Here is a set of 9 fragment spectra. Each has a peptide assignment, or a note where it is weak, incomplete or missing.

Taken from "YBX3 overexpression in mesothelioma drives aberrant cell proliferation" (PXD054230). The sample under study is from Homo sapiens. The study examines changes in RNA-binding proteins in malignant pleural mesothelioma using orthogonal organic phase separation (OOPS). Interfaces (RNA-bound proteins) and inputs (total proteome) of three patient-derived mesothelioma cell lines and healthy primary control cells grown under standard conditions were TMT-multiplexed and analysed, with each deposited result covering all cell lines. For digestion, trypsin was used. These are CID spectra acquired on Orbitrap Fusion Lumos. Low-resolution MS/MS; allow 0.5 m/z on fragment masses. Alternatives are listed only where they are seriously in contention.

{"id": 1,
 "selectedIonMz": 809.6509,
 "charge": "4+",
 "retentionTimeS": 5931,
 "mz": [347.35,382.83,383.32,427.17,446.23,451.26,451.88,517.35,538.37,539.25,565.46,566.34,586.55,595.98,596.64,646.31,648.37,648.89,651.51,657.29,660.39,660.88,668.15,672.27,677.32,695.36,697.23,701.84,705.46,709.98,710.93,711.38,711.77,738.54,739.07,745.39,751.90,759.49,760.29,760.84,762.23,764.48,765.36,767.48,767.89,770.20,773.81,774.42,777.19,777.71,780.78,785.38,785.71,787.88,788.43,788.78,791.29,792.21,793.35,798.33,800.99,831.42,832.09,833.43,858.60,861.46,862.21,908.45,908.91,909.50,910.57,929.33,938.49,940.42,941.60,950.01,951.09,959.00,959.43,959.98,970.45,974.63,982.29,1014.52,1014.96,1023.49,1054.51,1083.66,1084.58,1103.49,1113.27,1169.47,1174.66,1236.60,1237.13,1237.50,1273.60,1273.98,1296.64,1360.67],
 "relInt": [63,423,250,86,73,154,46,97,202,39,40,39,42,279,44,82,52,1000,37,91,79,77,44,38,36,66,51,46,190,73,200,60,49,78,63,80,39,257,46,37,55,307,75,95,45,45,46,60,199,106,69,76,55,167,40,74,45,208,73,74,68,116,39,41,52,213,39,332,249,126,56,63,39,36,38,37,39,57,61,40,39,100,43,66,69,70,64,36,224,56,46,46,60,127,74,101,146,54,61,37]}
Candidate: (tmtpro)-QGS(ph)SLNLFEDVQITEPEAEPESK(tmtpro) [40%]; or (tmtpro)-QGSS(ph)LNLFEDVQITEPEAEPESK(tmtpro) [20%]
Precursor neutral mass: 3234.574 Da
Identified fragments (top candidate): y4(2+) 382.83; y1 451.26; y2 538.37; y2+i 539.25; y8(2+) 595.98; b4-98 646.31; b3 657.29; y10(2+) 710.93; b5-98 759.49; y4 764.48; y4+i 765.36; y11(2+) 767.48; b11(2+) 787.88; y12(2+) 831.42; b13(2+) 908.45; b15-98(2+) 974.63; b7 1084.58; b19(2+) or b20-98(2+) 1236.60; b9 1360.67

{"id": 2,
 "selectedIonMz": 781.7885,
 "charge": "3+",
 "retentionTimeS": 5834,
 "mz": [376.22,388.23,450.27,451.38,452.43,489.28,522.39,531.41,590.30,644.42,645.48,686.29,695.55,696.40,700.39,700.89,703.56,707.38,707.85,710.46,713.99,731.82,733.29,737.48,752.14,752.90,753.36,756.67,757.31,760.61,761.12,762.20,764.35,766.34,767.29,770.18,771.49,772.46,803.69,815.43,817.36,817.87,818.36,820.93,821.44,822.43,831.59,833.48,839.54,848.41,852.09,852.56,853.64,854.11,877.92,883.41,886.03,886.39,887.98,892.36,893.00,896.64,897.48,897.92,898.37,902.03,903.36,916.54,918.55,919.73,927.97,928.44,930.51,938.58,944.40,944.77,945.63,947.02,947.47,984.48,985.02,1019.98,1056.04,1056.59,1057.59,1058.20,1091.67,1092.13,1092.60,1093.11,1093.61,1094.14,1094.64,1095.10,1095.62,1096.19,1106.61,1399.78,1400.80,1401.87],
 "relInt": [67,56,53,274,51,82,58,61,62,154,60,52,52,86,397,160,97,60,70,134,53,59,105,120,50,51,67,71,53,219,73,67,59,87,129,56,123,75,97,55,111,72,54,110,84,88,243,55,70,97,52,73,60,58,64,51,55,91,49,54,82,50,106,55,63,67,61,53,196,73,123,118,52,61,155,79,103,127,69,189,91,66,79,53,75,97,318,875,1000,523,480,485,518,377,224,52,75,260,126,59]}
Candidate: (tmtpro)-AITIAGIPQSIIEC(cam)VK(tmtpro) with a sodium ion in place of a proton (+21.982 Da) (unlocalised) [40%]
Precursor neutral mass: 2342.344 Da
Identified fragments: b1 376.22; y1 451.38; y1+i 452.43; b2 489.28; y9(2+) 700.39; b4 703.56; y3 710.46; b13(2+) 817.36; y12(2+) 820.93; b6 831.59; b14(2+) 897.48; y14(2+) 927.97; b7 944.77; b15(2+) 947.02; y15(2+) 984.48; y9 1399.78; y9+i 1400.80

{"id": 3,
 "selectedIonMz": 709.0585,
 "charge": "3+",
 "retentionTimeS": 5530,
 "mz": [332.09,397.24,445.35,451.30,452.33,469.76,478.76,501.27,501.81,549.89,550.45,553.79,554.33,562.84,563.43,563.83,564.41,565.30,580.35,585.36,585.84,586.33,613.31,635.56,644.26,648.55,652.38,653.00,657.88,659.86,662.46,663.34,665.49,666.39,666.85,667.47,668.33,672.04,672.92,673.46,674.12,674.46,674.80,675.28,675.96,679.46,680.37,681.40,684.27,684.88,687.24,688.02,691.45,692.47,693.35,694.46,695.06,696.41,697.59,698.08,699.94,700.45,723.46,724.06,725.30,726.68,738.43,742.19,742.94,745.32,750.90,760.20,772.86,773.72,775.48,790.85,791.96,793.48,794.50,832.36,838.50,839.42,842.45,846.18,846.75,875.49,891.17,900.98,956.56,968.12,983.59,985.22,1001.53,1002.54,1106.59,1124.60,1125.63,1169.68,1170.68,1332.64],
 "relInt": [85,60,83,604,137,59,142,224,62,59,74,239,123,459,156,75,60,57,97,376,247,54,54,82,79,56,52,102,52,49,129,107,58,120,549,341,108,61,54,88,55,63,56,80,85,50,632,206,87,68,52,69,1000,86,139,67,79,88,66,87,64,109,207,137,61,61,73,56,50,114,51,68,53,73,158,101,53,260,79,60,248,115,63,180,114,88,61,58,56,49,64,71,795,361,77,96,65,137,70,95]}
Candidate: (tmtpro)-FIC(cam)IYPAYLNN(deam)K(tmtpro) [55%]; or (tmtpro)-FIC(cam)IYPAYLN(deam)NK(tmtpro) [40%]
Source protein: Signal recognition particle 19 kDa protein (SRP19, P09132); Precursor neutral mass: 2124.154 Da
Identified fragments (top candidate): y4(2+) 397.24; y1 451.30; y5(2+) 478.76; b6(2+) 549.89; y7(2+) 562.84; b7(2+) 585.36; y8(2+) 644.26; y3-18 662.46; b8(2+) 666.85; y3 680.37; y3+i 681.40; b9(2+) 723.46; y4-18 775.48; y4 793.48; y4+i 794.50; b4 838.50; b4+i 839.42; y5 956.56; b5-18 983.59; b5 1001.53; b5+i 1002.54; y7 1124.60; y7+i 1125.63; b7 1169.68; b7+i 1170.68; b8 1332.64

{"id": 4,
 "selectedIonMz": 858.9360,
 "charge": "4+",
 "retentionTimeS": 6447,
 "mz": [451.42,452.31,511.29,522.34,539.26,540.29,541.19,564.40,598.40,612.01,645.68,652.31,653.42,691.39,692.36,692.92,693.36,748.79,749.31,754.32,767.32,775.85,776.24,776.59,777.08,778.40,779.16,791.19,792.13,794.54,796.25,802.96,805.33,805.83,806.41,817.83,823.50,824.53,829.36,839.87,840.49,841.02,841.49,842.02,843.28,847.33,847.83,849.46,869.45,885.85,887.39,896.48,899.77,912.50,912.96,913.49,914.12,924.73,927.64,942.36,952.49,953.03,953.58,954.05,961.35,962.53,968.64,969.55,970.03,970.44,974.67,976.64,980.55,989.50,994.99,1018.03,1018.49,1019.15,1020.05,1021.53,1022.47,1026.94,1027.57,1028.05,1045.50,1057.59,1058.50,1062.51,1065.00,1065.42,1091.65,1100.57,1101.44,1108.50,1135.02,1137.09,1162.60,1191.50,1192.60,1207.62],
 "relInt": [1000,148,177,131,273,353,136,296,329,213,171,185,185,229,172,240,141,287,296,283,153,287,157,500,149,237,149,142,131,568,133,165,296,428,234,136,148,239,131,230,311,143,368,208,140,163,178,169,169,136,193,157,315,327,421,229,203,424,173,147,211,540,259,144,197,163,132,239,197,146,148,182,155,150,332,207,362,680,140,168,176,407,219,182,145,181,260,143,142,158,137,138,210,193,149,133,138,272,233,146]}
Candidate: (tmtpro)-AC(cam)IEN(deam)GASC(cam)IDISGEPQFLELMQLK(tmtpro) [90%]
Molecular formula: C136[13C]14H244N32[15N]4O48S3; Theoretical neutral mass: 3431.7272 Da; Source protein: Saccharopine dehydrogenase-like oxidoreductase (SCCPDH, Q8NBX0); Precursor neutral mass: 3431.715 Da
Identified fragments: y1 451.42; y1+i 452.31; y2 564.40; b4 778.40; b12(2+) 805.83; y4 823.50; y13(2+) 912.96; b7 1021.53; y15(2+) 1026.94; b8 1108.50

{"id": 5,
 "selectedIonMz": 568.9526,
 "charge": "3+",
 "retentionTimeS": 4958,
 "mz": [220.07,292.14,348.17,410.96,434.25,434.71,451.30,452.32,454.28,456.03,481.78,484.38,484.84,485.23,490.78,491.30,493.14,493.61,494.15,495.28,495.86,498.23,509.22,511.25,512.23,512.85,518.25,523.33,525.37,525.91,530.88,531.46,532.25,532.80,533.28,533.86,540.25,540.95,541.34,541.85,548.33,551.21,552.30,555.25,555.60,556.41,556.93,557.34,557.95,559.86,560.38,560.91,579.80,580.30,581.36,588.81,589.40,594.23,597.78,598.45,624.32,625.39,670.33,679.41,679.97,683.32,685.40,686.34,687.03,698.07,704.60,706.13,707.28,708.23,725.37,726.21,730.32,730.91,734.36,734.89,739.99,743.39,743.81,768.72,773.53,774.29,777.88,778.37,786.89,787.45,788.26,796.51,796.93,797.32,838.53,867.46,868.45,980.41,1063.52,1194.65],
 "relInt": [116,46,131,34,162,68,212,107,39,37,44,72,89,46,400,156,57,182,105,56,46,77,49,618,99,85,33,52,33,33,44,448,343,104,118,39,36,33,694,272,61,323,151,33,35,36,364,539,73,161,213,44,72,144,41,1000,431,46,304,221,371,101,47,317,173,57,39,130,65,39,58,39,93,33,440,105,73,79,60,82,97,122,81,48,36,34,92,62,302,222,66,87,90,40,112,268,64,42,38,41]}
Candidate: (tmtpro)-FQDGDLTLYQSN [99%]
Molecular formula: C69[13C]7H114N16[15N]2O26; Theoretical neutral mass: 1703.8327 Da; Source protein: Glutathione S-transferase P (GSTP1, P09211); Precursor neutral mass: 1703.836 Da
Identified fragments: y2 220.07; y3 348.17; b6(2+) 490.78; y4-17 494.15; y4 511.25; y4+i 512.23; b7(2+) 541.34; b2 580.30; b2+i 581.36; b8-18(2+) 588.81; b8(2+) 597.78; y5 624.32; y5+i 625.39; b9(2+) 679.41; y6 725.37; y6+i 726.21; b10(2+) 743.39; b11-18(2+) 777.88; b11(2+) 786.89; y7 838.53; b5 867.46; b5+i 868.45; b6 980.41; b8 1194.65

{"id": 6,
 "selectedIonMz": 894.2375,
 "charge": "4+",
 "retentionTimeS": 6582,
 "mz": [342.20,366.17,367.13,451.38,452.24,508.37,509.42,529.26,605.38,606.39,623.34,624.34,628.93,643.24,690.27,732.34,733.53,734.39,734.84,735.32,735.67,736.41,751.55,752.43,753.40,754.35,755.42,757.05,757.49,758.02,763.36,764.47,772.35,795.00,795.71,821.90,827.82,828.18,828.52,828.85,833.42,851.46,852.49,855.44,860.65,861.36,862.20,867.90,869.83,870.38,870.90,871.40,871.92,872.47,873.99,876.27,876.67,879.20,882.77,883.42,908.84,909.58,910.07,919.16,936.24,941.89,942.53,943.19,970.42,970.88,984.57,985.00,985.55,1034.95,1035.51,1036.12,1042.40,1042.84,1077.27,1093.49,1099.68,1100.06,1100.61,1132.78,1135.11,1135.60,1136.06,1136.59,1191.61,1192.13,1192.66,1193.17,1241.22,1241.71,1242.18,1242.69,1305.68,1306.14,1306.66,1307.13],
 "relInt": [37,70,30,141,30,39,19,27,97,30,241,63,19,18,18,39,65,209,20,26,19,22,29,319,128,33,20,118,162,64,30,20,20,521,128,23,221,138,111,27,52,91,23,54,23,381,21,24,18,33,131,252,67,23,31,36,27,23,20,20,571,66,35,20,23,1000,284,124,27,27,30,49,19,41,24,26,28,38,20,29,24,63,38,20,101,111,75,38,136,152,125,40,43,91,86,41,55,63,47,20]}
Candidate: (tmtpro)-SGFEPASLK(tmtpro)EEVGEEAIVELVEN(deam)GK(tmtpro) [95%]
Molecular formula: C140[13C]21H260N30[15N]6O53; Theoretical neutral mass: 3572.9283 Da; Source protein: Myosin-9 (MYH9, P35579); Precursor neutral mass: 3572.921 Da
Identified fragments: y1 451.38; y1+i 452.24; y2 508.37; y3-18 605.38; y3 623.34; y3+i 624.34; y4-18 734.39; y4 752.43; y4+i 753.40; y17(3+) or b10(2+) 827.82; y5-18 833.42; y5 851.46; y5+i 852.49; b12(2+) 941.89; b15(2+) 1099.68; b16(2+) 1135.11; b17(2+) 1192.13

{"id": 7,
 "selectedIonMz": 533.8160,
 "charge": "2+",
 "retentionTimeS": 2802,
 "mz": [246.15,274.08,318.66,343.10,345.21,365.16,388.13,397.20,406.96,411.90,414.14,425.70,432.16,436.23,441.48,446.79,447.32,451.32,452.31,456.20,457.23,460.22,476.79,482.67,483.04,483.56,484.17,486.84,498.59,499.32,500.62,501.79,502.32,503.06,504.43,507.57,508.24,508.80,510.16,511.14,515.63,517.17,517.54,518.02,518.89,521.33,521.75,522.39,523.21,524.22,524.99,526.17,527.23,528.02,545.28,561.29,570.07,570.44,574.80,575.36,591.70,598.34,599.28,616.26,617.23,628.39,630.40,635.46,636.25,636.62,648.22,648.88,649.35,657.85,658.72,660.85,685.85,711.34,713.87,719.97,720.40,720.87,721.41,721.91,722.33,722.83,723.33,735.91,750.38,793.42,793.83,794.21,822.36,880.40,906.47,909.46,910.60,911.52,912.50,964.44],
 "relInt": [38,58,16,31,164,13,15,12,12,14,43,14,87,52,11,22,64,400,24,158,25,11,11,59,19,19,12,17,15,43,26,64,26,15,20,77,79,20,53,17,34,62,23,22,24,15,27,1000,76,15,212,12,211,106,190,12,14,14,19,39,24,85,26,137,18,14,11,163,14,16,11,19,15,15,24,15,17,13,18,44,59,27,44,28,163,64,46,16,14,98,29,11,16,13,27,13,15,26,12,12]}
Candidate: C(cam)LASIAK(tmtpro) [99%]
Molecular formula: C40[13C]7H84N10[15N]2O13S; Theoretical neutral mass: 1065.6177 Da; Source protein: Serotransferrin (TF, Q29443); Precursor neutral mass: 1065.617 Da
Identified fragments: a2 246.15; b2 274.08; b3 345.21; b4-18 414.14; b4 432.16; y1 451.32; y1+i 452.31; y2 522.39; y2+i 523.21; precursor-18(2+) 524.99; b5-18 527.23; b5 545.28; b6-18 598.34; b6-18+i 599.28; b6 616.26; b6+i 617.23; y3 635.46; y4 722.33; y5 793.42

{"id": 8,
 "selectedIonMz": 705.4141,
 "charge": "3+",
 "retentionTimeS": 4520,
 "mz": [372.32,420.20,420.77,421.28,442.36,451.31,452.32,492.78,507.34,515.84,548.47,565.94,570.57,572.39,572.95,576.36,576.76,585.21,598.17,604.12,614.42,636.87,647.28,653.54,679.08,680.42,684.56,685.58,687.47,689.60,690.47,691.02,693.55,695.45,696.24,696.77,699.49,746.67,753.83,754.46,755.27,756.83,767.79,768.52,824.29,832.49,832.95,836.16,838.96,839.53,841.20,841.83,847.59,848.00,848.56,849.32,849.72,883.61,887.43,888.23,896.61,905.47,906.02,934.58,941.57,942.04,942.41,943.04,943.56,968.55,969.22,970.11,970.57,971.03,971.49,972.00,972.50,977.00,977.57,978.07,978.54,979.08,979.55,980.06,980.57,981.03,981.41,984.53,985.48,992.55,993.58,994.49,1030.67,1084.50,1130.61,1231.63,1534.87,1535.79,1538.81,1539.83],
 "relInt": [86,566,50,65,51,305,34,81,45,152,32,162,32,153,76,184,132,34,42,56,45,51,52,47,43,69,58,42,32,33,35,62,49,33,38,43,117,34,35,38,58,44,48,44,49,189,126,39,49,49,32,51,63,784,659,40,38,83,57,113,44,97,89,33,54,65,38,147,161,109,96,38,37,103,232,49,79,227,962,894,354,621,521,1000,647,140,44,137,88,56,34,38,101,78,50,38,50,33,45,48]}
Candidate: (tmtpro)-N(deam)STFSEIFK(tmtpro)K(tmtpro) [99%]
Molecular formula: C79[13C]21H159N15[15N]6O27; Theoretical neutral mass: 2113.2241 Da; Source protein: Transketolase (TKT, P29401); Precursor neutral mass: 2113.220 Da
Identified fragments: b1 420.20; y1 451.31; y1+i 452.32; b2 507.34; y3(2+) 515.84; y9(3+) 565.94; y4(2+) 572.39; y5(2+) 636.87; y6(2+) 680.42; precursor-18(3+) 699.49; b4 755.27; b9(2+) 832.49; y9(2+) 848.00; y2 883.61; b6 971.49; y3 1030.67; b7 1084.50; b8 1231.63

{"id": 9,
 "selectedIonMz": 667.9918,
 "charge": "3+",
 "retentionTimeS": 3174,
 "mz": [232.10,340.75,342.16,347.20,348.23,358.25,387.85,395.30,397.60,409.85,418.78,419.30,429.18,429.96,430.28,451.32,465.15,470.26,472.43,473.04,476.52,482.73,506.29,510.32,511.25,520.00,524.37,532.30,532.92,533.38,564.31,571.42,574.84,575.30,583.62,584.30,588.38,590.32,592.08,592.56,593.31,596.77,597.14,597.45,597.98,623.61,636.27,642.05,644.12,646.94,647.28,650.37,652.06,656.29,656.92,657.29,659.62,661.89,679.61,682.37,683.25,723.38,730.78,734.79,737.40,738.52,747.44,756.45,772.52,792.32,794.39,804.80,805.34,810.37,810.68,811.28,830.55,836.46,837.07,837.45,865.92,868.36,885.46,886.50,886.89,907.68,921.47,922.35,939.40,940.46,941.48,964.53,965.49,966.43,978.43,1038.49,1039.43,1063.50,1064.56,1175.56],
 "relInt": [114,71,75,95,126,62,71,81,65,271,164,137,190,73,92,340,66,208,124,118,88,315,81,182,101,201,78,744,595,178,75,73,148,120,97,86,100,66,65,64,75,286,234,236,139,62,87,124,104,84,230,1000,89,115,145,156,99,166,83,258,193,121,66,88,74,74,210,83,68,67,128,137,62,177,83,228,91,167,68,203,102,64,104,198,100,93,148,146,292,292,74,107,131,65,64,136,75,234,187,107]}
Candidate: (tmtpro)-ETSTLQVEQN(deam)GDYGR [90%]
Molecular formula: C77[13C]7H133N21[15N]2O33; Theoretical neutral mass: 2000.9612 Da; Source protein: La-related protein 4 (LARP4, Q71RC2); Precursor neutral mass: 2000.954 Da
Identified fragments: y2 232.10; y3 395.30; y8(2+) 470.26; b6(2+) 482.73; y4 510.32; y9(2+) 520.00; b7(2+) 532.30; b8(2+) 596.77; y6 682.37; b4 723.38; y7-18 792.32; y7 810.37; b5 836.46; y8 939.40; b6 964.53; y9 1038.49; y9+i 1039.43; b7 1063.50; b7+i 1064.56